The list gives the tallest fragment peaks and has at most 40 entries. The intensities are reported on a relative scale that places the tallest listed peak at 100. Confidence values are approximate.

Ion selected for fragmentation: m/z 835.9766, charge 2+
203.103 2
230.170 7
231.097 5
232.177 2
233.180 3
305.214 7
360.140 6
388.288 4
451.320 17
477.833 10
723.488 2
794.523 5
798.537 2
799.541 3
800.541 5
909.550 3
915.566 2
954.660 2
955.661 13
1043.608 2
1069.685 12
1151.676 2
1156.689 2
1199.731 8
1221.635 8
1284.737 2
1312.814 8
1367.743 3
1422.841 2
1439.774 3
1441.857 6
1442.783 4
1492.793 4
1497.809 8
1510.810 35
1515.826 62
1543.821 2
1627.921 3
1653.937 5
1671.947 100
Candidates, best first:
* TEELEDAK(+304.21)K(+304.21) (medium, 80%)
Annotation: y(1) = 451.320, y(3) = 954.660, y(4) = 1069.685, b(2) = 231.097, b(3) = 360.140, y(7)-18 = 1422.841, a(2) = 203.103, tag ion = 305.214

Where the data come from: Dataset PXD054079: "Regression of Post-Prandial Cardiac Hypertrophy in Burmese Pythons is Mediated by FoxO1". Organism(s): Python bivittatus. Sample conditions: material: heart ventricle tissue; mixed: pooled feeding timepoints (TMT multiplex). The peptides result from digestion with trypsin. Source instrument: Q Exactive HF-X. Where isotope peaks gave a fragment's charge, it was converted to its singly charged m/z.